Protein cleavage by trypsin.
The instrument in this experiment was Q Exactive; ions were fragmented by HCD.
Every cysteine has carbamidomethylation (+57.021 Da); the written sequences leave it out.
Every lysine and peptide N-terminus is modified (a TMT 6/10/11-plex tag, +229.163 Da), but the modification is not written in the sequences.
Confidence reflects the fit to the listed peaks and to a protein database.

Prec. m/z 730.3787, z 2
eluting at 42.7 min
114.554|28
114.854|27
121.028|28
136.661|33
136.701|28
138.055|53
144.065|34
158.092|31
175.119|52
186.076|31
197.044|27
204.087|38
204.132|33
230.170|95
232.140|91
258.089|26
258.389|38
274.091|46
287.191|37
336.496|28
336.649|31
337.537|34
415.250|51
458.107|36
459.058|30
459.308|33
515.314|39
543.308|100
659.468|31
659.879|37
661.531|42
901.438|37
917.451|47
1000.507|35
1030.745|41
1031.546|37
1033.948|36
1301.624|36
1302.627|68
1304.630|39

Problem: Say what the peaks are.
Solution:
158.092  y1-NH3
175.119  y1
230.170  intact tag
232.140  y2
287.191  b1
415.250  b2
515.314  a3
543.308  b3
901.438  b6
917.451  y8
1000.507  b7

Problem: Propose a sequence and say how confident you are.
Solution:
1) GQQPCTVVEGR (prob. 0.99)

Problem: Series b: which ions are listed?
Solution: b1, b2, b3, b6 and b7.